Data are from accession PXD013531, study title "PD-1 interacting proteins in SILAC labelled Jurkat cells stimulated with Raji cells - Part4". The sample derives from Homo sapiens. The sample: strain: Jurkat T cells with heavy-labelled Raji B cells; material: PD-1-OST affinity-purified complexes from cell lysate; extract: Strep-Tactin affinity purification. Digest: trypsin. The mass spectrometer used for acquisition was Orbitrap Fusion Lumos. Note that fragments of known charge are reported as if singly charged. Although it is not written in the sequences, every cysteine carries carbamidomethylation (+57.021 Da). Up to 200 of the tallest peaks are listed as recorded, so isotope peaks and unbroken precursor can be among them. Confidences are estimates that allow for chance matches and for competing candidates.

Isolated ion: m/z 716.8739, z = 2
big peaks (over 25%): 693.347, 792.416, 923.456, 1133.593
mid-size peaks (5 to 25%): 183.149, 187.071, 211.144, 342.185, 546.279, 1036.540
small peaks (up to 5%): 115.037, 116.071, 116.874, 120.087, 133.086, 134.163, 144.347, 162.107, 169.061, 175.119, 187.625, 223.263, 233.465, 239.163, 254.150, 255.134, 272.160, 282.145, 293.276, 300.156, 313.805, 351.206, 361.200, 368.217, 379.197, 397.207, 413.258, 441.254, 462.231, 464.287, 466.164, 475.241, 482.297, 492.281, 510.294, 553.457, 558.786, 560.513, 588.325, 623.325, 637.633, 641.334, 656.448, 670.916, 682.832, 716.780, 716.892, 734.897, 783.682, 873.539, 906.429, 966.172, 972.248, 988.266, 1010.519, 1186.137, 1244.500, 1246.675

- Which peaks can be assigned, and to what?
    175.119 y1 +R
  361.200 y2 +W
  475.241 y3 +N
  546.279 y4 +A
  693.347 y5 +F
  792.416 y6 +V
  923.456 y7 +M
  462.231 y7^2+
  1036.540 y8 +L
  1133.593 y9 +P
  1246.675 y10 +L
  187.071 b2 +EG
  300.156 b3 +L
  397.207 b4 +P
  510.294 b5 +L
  641.334 b6 +M
  906.429 y7-17
  558.786 y9-17^2+
  169.061 b2-18
  282.145 b3-18
  379.197 b4-18
  492.281 b5-18
  623.325 b6-18
  272.160 a3
  482.297 a5
  183.149 LP-28 internal
  211.144 LP internal
  342.185 PLM internal
  441.254 PLMV internal
  588.325 PLMVF internal

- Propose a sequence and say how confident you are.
    EGLPLMVFANWR [99%]

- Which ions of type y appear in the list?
  y1, y2, y3, y4, y5, y6, y7, y8, y9 and y10.

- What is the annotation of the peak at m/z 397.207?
  That's b4 at m/z 397.207, in other words the first 4 residues (EGLP), charge 1+.

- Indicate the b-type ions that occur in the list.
  b2, b3, b4, b5 and b6.